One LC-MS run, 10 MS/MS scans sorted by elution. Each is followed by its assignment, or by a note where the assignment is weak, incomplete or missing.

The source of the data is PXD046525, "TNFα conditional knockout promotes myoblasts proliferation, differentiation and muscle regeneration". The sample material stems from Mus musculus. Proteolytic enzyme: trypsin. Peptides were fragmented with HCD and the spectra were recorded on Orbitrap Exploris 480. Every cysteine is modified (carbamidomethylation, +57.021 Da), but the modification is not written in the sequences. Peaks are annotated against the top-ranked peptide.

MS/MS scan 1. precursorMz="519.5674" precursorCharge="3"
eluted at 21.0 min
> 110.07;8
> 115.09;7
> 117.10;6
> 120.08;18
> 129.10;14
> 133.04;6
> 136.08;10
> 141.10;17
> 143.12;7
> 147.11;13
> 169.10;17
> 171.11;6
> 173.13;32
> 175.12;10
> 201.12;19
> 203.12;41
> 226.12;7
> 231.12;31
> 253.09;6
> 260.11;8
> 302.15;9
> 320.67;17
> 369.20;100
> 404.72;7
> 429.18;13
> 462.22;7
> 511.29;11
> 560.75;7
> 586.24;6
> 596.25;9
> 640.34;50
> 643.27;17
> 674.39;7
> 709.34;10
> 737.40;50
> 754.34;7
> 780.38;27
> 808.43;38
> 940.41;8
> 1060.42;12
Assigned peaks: 110.07 imm H, 133.04 imm C(cam), 173.13 a(2), 175.12 y(1), 201.12 b(2), 429.18 y(10)^3, 586.24 y(9)-NH3^2, 643.27 y(10)^2, 940.41 b(8)-NH3, 1060.42 y(8)
Ranked matches: {"SIAPQCWNCGHAR": "90%"}
Calculated monoisotopic mass: 1555.6773 Da; Protein match: Iron-sulfur cluster co-chaperone protein HscB (Hscb, Q8K3A0); Residues: 35-47; Observed mass: 1555.680 Da; Order not shown by the fragments: S1-I2, P4-Q5, C6-A12
Apparently also in the isolation window: MVAPPAEPAR (2+, m/z 519.78): 231.12 b(2), 302.15 b(3), 640.34 y(6), 737.40 y(7), 808.43 y(8)

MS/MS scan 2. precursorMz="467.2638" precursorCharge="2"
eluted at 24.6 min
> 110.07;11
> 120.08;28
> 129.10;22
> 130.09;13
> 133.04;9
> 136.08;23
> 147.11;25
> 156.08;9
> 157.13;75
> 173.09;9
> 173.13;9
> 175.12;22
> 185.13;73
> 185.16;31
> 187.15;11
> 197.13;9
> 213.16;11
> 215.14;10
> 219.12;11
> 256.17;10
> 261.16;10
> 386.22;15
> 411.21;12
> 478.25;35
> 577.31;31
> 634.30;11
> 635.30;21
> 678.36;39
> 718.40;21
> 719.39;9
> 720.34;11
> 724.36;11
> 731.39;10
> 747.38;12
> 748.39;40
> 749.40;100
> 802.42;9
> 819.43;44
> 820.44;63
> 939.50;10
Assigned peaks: 157.13 a(2), 173.09 AT internal, 175.12 y(1), 185.13 b(2), 256.17 b(3), 478.25 y(4), 577.31 y(5), 678.36 y(6), 731.39 y(7)-H2O, 749.40 y(7), 802.42 y(8)-H2O, 820.44 y(8)
Ranked matches: {"LAATVATMR": "99%"}
Calculated monoisotopic mass: 932.5113 Da; Protein match: Conserved oligomeric Golgi complex subunit 7 (Cog7, Q3UM29); Residues: 758-766; Observed mass: 932.513 Da; Order not shown by the fragments: A6-M8

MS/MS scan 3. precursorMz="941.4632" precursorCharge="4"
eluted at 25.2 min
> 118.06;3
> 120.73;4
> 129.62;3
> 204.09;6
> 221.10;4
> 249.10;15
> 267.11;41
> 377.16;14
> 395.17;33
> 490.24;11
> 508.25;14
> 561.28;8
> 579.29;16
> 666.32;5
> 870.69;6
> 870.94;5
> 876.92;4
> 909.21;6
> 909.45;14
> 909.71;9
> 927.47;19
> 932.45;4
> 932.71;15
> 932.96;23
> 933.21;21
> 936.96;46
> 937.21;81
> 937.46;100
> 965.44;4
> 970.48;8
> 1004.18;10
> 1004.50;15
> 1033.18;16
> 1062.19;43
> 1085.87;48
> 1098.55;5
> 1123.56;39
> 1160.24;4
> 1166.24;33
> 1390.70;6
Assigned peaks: 249.10 b(2)-H2O, 267.11 b(2), 377.16 b(3)-H2O, 395.17 b(3), 490.24 b(4)-H2O, 508.25 b(4), 561.28 b(5)-H2O, 579.29 b(5), 666.32 b(6), 909.21 y(35)^4, 909.45 y(35)^4 isotope, 909.71 y(35)^4 2nd isotope, 927.47 y(27)^3, 936.96 prec-H2O^4, 937.21 prec-NH3^4, 937.46 prec-NH3^4 isotope, 970.48 y(28)^3, 1033.18 y(30)^3, 1062.19 y(31)^3, 1085.87 y(32)^3, 1123.56 y(33)^3, 1166.24 y(34)^3, 1390.70 y(27)^2
Ranked matches: {"EHQLASSTEPASSSRPPSQPPVPRPEHCEGAAAGLK": "60%", "anything else": "40%"}
Observed mass: 3761.824 Da

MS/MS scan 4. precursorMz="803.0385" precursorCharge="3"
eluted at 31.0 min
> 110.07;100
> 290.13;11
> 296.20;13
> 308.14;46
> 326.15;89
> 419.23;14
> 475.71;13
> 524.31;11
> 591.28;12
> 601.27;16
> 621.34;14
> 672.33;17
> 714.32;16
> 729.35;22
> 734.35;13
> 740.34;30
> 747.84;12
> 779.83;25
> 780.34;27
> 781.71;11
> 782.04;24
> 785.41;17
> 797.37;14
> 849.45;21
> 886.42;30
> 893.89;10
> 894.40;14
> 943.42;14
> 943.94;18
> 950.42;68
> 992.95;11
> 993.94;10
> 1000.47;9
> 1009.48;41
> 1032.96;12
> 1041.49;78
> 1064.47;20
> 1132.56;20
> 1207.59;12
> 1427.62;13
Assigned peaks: 110.07 imm H, 296.20 PVV internal, 308.14 b(3)-H2O, 326.15 b(3), 475.71 y(9)^2, 524.31 PVVID internal, 601.27 y(11)^2, 621.34 b(6), 672.33 b(12)^2, 714.32 y(13)^2, 729.35 b(13)^2, 740.34 y(20)^3, 747.84 y(14)-CH4SO^2, 779.83 y(14)^2, 780.34 y(14)^2 isotope, 781.71 prec-CH4SO^3, 782.04 prec-CH4SO^3 isotope, 797.37 prec-NH3^3, 849.45 b(8), 886.42 y(9)-CH4SO, 893.89 y(16)^2, 894.40 y(16)^2 isotope, 943.42 y(17)^2, 943.94 b(17)^2, 950.42 y(9), 992.95 y(18)^2, 1000.47 y(10)-CH4SO, 1009.48 y(19)-CH4SO^2, 1032.96 y(19)-NH3^2, 1041.49 y(19)^2, 1064.47 y(10), 1427.62 y(13)
Ranked matches: {"TSHPVVIDMPEHNPGQM[Oxidation]GGTMR": "75%", "TSHPVVIDMPEHNPGQMGGTM[Oxidation]R": "10%"}
The site of the modification is ambiguous.
Protein match: CTP synthase 1 (Ctps1, P70698); Residues: 428-449; Observed mass: 2406.094 Da

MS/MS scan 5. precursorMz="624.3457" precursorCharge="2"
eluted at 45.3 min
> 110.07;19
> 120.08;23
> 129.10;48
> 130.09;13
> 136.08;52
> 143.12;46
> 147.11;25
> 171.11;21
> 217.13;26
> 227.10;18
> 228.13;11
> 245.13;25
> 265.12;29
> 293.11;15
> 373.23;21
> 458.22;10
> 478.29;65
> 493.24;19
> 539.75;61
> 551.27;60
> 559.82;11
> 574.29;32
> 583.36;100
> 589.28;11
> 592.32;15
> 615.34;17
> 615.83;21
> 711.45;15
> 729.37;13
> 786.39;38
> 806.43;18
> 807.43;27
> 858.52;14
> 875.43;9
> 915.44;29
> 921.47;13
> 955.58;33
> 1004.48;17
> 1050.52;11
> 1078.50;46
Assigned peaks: 120.08 imm F, 136.08 imm Y, 265.12 a(2), 293.11 b(2), 373.23 PFK internal, 478.29 y(8)^2, 559.82 y(9)^2, 583.36 y(5), 615.34 prec-H2O^2, 615.83 prec-NH3^2, 711.45 y(6), 858.52 y(7), 955.58 y(8)
Ranked matches: {"EYPFKPPTLR": "99%"}
Calculated monoisotopic mass: 1246.6710 Da; Protein match: Ubiquitin/ISG15-conjugating enzyme E2 L6 (Ube2l6, Q9QZU9); Residues: 60-69; Observed mass: 1246.677 Da; Order not shown by the fragments: P6-R10

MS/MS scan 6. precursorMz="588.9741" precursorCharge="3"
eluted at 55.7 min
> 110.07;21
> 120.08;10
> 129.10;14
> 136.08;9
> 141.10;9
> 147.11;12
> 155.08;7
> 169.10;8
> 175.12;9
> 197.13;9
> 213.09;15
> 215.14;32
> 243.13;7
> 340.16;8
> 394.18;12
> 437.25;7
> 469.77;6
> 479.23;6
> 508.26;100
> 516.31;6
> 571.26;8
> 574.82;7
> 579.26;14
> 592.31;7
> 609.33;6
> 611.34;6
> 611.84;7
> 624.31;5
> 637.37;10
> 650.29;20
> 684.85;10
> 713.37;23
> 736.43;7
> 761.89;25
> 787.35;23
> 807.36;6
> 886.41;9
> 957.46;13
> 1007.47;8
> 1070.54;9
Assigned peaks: 110.07 imm H, 155.08 PG internal, 175.12 y(1), 215.14 a(2), 243.13 b(2), 340.16 PGGQ internal, 394.18 y(7)^2, 479.23 y(9)^2, 508.26 y(15)^3, 579.26 y(5), 592.31 y(11)^2, 650.29 y(6), 684.85 y(13)^2, 713.37 y(14)^2, 761.89 y(15)^2, 787.35 y(7), 886.41 y(8), 957.46 y(9), 1070.54 y(10)
Ranked matches: {"ELPGGQLLAVHAGSMER": "99%"}
Calculated monoisotopic mass: 1763.8989 Da; Protein match: CDK2-associated and cullin domain-containing protein 1 (Cacul1, Q8R0X2); Residues: 59-75; Observed mass: 1763.900 Da; Order not shown by the fragments: E1-L2, G5-Q6, G13-E16

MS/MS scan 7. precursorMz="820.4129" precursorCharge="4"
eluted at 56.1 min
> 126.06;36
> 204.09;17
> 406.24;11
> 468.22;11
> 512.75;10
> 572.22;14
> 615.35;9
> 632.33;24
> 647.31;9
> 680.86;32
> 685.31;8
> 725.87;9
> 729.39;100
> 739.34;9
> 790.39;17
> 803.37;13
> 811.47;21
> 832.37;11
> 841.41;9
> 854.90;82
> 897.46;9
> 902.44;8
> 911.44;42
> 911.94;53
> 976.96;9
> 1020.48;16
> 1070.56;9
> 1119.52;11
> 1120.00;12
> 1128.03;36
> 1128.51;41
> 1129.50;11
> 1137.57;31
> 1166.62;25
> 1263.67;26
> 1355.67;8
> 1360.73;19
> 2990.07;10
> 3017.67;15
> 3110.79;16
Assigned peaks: 406.24 y(7)^2, 468.22 b(5), 512.75 b(11)^2, 572.22 PSEEE internal, 615.35 y(5), 632.33 y(11)^2, 647.31 PPPPEE internal, 680.86 y(12)^2, 725.87 b(15)^2, 729.39 y(13)^2, 790.39 b(16)^2, 811.47 y(7), 854.90 b(17)^2, 902.44 b(18)-H2O^2, 911.44 b(18)^2, 911.94 b(18)^2 isotope, 1137.57 b(12), 1166.62 y(10), 1263.67 y(11), 1360.73 y(12)
Ranked matches: {"GSSVHPPPGHAIPSEEELPPPPEEPVTLPER": "90%"}
Calculated monoisotopic mass: 3277.6255 Da; Protein match: Filamin-binding LIM protein 1 (Fblim1, Q71FD7); Residues: 148-178; Observed mass: 3277.622 Da; Order not shown by the fragments: G1-H5, P6-A11, P13-E15, P22-E24, P25-V26, T27-R31

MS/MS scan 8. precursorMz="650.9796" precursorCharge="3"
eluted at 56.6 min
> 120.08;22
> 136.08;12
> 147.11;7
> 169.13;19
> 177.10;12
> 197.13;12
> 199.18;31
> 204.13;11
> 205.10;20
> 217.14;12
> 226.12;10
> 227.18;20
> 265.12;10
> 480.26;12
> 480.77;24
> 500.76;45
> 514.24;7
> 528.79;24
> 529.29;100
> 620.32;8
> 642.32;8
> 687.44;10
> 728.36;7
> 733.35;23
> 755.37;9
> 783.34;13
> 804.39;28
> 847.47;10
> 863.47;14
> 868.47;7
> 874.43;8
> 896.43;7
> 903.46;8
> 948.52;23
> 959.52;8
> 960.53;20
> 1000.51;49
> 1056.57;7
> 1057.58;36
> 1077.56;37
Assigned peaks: 120.08 imm F, 136.08 imm Y, 265.12 a(2), 514.24 y(4), 620.32 y(10)^2, 755.37 y(6), 868.47 y(7)
Ranked matches: {"EYGFSQEEILQLHSDR": "90%"}
Calculated monoisotopic mass: 1949.9119 Da; Protein match: Alpha-methylacyl-CoA racemase (Amacr, O09174); Residues: 355-370; Observed mass: 1949.917 Da; Order not shown by the fragments: E1-Q6, E7-I9, Q11-L12, H13-R16

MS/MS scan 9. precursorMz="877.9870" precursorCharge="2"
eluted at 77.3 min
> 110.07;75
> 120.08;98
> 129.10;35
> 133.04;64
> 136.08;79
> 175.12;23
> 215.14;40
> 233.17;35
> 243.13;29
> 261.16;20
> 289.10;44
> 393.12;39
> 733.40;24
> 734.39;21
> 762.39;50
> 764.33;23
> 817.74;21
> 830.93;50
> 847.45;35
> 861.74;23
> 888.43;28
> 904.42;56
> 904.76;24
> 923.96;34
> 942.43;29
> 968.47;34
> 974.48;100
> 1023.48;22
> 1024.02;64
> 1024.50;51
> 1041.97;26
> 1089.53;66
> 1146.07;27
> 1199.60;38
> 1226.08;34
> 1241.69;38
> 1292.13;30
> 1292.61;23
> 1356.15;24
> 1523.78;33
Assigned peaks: 129.10 y(1)-H2O, 215.14 a(2), 243.13 b(2), 1241.69 y(11)
Ranked matches: {"EITGINDAQILQQALK": "60%", "anything else": "40%"}
Observed mass: 1753.959 Da

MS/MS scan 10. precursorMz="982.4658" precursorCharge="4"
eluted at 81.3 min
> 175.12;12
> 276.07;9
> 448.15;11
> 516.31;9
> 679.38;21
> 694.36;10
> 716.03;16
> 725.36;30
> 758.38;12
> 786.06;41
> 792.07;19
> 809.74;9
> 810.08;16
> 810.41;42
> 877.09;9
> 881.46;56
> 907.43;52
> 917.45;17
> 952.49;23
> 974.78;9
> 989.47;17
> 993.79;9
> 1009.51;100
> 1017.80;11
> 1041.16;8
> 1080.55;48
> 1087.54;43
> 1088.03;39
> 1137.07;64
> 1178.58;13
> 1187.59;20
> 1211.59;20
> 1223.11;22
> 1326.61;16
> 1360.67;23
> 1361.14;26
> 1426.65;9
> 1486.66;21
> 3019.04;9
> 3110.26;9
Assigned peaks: 175.12 y(1), 694.36 y(8), 917.45 y(11)-H2O
Ranked matches: {"NDINEAVALLTNERPGLDYGGYEPMDSGGPSPGPGGGPR": "60%", "anything else": "40%"}
Observed mass: 3925.834 Da